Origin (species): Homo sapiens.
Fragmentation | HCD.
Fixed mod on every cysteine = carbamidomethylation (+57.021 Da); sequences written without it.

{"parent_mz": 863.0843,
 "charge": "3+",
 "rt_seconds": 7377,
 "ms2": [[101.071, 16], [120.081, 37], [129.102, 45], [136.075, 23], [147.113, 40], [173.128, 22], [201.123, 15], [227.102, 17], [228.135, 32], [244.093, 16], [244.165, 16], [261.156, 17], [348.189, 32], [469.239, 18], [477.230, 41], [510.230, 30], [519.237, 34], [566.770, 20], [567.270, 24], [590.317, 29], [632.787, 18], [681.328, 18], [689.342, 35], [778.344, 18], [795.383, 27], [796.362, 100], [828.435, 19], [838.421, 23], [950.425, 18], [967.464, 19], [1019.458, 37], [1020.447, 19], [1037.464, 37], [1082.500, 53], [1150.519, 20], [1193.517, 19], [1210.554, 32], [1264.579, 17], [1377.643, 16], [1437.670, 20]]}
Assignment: VATHGSQDPGSINLQDETFLESNK [99%]
Chemical formula: C109H171N31O42
Error: +4.4 ppm
Protein match: Hephaestin (HEPH, Q9BQS7)
Protein positions: 940-963
Protein's organism: Homo sapiens
Observed mass: 2586.231 Da
Order taken from the database: V1-Q7, P9-G10, T18-F19
Fragment annotation:
* 101.071 = imm. Q
* 120.081 = imm. F
* 129.102 = y1-H2O
* 147.113 = y1
* 173.128 = int SI-CO
* 201.123 = int SI
* 228.135 = int IN
* 244.093 = int QD
* 244.165 = a3
* 261.156 = y2
* 348.189 = y3
* 469.239 = int PGSIN
* 477.230 = y4
* 510.230 = b11-H2O²⁺
* 519.237 = b11²⁺
* 566.770 = b12-H2O²⁺
* 567.270 = b12-NH3²⁺
* 590.317 = y5
* 632.787 = b13²⁺
* 681.328 = b7
* 689.342 = b14²⁺
* 778.344 = b8-H2O
* 796.362 = b8
* 838.421 = y7
* 950.425 = b10
* 967.464 = y8
* 1019.458 = b11-H2O
* 1020.447 = b11-NH3
* 1037.464 = b11
* 1082.500 = y9
* 1193.517 = y10-NH3
* 1210.554 = y10
* 1264.579 = b13
* 1437.670 = y12